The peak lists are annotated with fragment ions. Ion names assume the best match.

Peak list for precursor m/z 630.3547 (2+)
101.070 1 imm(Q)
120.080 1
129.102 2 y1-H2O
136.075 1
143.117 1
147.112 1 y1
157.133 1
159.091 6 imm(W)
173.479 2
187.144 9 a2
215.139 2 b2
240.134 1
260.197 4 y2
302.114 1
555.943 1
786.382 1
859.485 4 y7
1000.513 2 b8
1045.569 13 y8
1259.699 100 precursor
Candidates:
  TLWDIQKDLK [probable, 90%]
PTMs: none
Elemental formula: C58H94N14O17
Theoretical neutral mass: 1258.6921 Da
Precursor mass error: +2.1 ppm
Explained intensity: 93%
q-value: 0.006
Source protein: L-lactate dehydrogenase B chain (LDHB, P07195)
Protein positions: 323-332
Species: Homo sapiens
Residues the ladder does not order: T1-L2, D4-D8

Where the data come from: Species: Homo sapiens. Enzyme field: none; sample not digested. Acquisition was done on Orbitrap Fusion.